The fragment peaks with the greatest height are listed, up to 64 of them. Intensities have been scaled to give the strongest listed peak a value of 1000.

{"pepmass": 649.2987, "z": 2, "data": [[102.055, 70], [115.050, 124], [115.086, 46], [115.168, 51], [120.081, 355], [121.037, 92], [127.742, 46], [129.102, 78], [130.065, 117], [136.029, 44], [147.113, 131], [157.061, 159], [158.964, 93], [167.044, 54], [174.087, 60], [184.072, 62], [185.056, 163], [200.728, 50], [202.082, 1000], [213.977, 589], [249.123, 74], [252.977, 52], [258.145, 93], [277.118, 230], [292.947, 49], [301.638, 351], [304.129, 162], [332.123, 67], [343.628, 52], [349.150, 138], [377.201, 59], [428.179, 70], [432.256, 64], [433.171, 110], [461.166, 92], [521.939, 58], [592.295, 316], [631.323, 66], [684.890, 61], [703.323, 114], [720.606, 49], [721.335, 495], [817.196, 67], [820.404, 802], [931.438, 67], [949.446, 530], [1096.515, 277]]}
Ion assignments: 147.113 is y1 +K | 377.201 is y3 +TE | 592.295 is y5 +SQ | 721.335 is y6 +E | 820.404 is y7 +V | 949.446 is y8 +E | 1096.515 is y9 +F | 202.082 is b2 +SN | 349.150 is b3 +F | 129.102 is y1-H2O | 258.145 is y2-H2O | 703.323 is y6-H2O | 931.438 is y8-H2O | 184.072 is b2-H2O | 185.056 is b2-NH3 | 332.123 is b3-NH3 | 461.166 is b4-NH3 | 174.087 is a2 | 249.123 is internal FE-CO | 277.118 is internal FE | 102.055 is imm(E) | 120.081 is imm(F)
Rank 1: SNFEVESQTEK
How sure: 0.99
Lower-ranked matches: none in contention
PTMs: none | Monoisotopic mass: 1296.5834 Da | Matched intensity: 66% | Bonds covered: 7 of 10 | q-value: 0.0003 | Precursor neutral mass: 1296.583 Da | Residues the ladder does not order: S1-N2, S7-Q8, T9-E10

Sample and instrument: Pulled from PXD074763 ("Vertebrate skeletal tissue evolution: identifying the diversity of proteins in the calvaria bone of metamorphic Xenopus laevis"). The sample was sourced from Xenopus laevis. For digestion, trypsin was used. The spectra were recorded on Q Exactive HF-X. Where isotope peaks gave a fragment's charge, it was converted to its singly charged m/z.